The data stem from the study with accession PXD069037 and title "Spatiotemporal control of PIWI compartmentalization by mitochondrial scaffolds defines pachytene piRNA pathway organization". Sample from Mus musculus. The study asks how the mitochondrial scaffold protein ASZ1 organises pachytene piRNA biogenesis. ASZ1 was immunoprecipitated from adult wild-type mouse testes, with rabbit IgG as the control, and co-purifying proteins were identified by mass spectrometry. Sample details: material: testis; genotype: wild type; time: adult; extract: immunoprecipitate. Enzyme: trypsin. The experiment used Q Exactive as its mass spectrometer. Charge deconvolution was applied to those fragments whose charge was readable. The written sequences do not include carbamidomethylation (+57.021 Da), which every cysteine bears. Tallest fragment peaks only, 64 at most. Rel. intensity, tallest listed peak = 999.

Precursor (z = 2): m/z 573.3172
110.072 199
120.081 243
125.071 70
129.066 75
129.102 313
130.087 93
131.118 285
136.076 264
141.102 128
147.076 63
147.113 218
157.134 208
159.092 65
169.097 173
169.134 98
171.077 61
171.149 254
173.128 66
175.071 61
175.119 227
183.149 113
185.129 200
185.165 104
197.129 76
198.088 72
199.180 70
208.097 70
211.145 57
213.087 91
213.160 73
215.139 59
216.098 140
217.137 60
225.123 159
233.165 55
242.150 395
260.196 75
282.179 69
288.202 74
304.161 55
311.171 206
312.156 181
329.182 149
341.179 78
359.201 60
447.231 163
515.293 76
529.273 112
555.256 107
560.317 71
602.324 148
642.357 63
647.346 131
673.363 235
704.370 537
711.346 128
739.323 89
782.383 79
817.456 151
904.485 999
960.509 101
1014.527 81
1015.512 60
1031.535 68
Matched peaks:
904.485 y9
704.370 y7
242.150 b2
175.119 y1
311.171 b3-H2O
312.156 b3-NH3
447.231 y4
225.123 b2-NH3
817.456 y8
329.182 b3
647.346 y6
1014.527 y10-H2O
560.317 y5
1015.512 y10-NH3
Likeliest peptide: IQSIGSLGNTR [0.99]
PTMs: none; Error: -0.2 ppm; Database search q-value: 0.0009; Protein: Archaemetzincin-2 (Amz2, Q400C8); Location: 91-101; Protein's organism: Mus musculus; Termini: one end was not made by the enzyme